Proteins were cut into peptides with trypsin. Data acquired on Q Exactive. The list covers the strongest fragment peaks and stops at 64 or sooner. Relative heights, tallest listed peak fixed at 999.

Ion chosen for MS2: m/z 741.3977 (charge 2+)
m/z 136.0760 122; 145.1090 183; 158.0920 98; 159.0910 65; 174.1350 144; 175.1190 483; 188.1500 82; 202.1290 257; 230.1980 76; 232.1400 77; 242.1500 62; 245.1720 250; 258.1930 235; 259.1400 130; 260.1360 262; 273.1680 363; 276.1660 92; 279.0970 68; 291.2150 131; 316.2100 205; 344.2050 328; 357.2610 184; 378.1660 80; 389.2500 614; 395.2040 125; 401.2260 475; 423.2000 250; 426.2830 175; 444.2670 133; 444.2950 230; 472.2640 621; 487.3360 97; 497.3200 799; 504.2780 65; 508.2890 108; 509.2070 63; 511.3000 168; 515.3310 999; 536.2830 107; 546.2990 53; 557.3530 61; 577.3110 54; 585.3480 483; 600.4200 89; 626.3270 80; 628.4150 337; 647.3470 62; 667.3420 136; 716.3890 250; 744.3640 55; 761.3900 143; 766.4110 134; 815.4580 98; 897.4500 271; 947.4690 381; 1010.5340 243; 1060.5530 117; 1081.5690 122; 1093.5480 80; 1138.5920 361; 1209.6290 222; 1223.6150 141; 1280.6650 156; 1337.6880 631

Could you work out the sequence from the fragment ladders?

The precursor appears at m/z 741.3977 with charge 2+; its neutral mass is 1480.781 Da.

The y ladder begins at 19.018 (water plus a proton) and is read from the C-terminus:
y1 175.1190: +156.1012 = R
y2 276.1660: +101.0470 = T
y3 389.2500: +113.0840 = L/I
y4 504.2780: +115.0280 = D
y5 667.3420: +163.0640 = Y
y6 766.4110: +99.0690 = V
y7 897.4500: +131.0390 = M
y8 1010.5340: +113.0840 = L/I
y9 1081.5690: +71.0350 = A
y10 1138.5920: +57.0230 = G
y11 1209.6290: +71.0370 = A
y12 1280.6650: +71.0360 = A
How far from the last y ion to MH+? 201.12 = G with the terminal +144.10

b ladder, starting at 1.007 for a proton, read from the N-terminus:
b1 202.1290: +201.1217 = G with the terminal +144.10
b2 273.1680: +71.0390 = A
b3 344.2050: +71.0370 = A
b4 401.2260: +57.0210 = G
b5 472.2640: +71.0380 = A
b6 585.3480: +113.0840 = L/I
b7 716.3890: +131.0410 = M
b8 815.4580: +99.0690 = V
b10 1093.5480: +278.0900 = perhaps D + Y, or F + M, or M + M(+15.99) (order unknown)
Between the last b ion and the whole peptide (MH+ - H2O): 370.23 = a stretch that the mass alone does not identify

Sequence matched: (+144.10)-GAAGALMVYDITR (theoretical mass 1480.783 Da). The steps do not tell L from I, so the letters chosen there are not shown by the ladders.

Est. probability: 99%
Fragment ions:
b(5)	472.2640
y(3)	389.2500
b(6)	585.3480
y(1)	175.1190
b(4)	401.2260
b(2)	273.1680
y(10)	1138.5920
b(3)	344.2050
y(7)	897.4500
b(1)	202.1290
a(2)	245.1720
b(7)	716.3890
y(8)	1010.5340
y(11)	1209.6290
a(3)	316.2100
cleaved tag	145.1090
y(12)	1280.6650
a(1)	174.1350
y(5)	667.3420
y(6)	766.4110
a(5)	444.2670
y(2)-17	259.1400
y(9)	1081.5690
imm. Y	136.0760
y(1)-17	158.0920
b(8)	815.4580
y(2)	276.1660
VYD internal	378.1660
b(10)	1093.5480
YD internal	279.0970
y(4)	504.2780
MVYD internal	509.2070
GAL internal	242.1500
a(6)	557.3530